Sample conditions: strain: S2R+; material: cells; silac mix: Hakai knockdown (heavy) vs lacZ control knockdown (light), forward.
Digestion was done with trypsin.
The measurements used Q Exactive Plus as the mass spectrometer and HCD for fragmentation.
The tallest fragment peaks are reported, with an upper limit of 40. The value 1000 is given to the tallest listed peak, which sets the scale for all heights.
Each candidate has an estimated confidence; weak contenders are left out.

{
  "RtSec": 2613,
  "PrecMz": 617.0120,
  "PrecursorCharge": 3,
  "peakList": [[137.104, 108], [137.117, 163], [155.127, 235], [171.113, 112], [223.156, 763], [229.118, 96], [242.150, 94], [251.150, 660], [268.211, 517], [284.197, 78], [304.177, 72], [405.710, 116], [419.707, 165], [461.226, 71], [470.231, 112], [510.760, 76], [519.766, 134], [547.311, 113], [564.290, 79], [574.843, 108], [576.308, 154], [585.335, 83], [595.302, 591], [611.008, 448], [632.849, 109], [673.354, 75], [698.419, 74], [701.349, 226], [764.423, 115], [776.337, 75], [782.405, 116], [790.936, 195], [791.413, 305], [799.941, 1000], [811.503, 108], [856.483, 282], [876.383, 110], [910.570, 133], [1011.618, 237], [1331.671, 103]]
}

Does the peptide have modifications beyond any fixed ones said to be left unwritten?
Yes, it is modified: a heavy SILAC label on K17.

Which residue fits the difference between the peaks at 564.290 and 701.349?
The step is 137.059; histidine (H) has residue mass 137.059 and matches it.

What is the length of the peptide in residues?
Its length is 17 residues.

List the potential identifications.
HIAGGQHHTVILTTDLK[Label:13C(6)15N(2)], 99%

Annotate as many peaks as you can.
155.13: y1
268.21: y2
585.34: y5
698.42: y6
811.50: y7
910.57: y8
1011.62: y9
574.84: y10++
764.42: y14++
799.94: y15++
856.48: y16++
251.15: b2
564.29: b6
701.35: b7
419.71: b8++
470.23: b9++
519.77: b10++
576.31: b11++
632.85: b12++
791.41: b15++
137.12: y1-H2O
790.94: y15-H2O++
304.18: b3-H2O
461.23: b9-H2O++
510.76: b10-H2O++
782.41: b15-H2O++
223.16: a2
673.35: a7
611.01: precursor-H2O+++
229.12: internal-DL
242.15: internal-IAG

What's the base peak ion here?
For m/z 799.941, the assignment is y15++: the last 15 residues (AGGQHHTVILTTDLK), charge 2+.